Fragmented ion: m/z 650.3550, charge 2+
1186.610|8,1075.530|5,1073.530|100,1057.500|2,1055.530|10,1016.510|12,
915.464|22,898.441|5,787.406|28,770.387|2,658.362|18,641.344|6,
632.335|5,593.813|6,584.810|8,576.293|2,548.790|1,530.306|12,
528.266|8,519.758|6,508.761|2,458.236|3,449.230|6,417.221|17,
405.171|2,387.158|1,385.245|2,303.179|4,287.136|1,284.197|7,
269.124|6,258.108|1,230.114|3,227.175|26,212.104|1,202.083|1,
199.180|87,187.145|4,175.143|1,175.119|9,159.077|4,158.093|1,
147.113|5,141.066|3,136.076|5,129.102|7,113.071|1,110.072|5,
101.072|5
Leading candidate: IIGTQEQLNQR
Match confidence: very high
PTMs: none; Calculated monoisotopic mass: 1298.6943 Da; Precursor mass error: +0.9 ppm; Explained intensity: 89%; Organism: Mus musculus; Observed mass: 1298.695 Da; Order taken from the database: none
Peak identities: immonium Q (101.07), int GT-H2O (141.07), y1-NH3 (158.09), int GT (159.08), y1 (175.12), a2 (199.18), int TQ-H2O (212.10), b2 (227.18), int TQ (230.11), int QE (258.11), int GTQ-H2O (269.12), b3 (284.20), int GTQ (287.14), y2 (303.18), b4 (385.25), y3 (417.22), y7-H2O^2 (449.23), y7^2 (458.24), y8^2 (508.76), y9-H2O^2 (528.27), y4 (530.31), y10-H2O^2 (584.81), y10^2 (593.81), precursor-H2O^2 (641.34), y5 (658.36), y6-NH3 (770.39), y6 (787.41), y7-NH3 (898.44), y7 (915.46), y8 (1016.51), y9-H2O (1055.53), y9 (1073.53), y10 (1186.61)

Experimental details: Organism: Mus musculus. The sample: material: brain. Enzyme used for proteolysis: trypsin. Recorded on Q Exactive.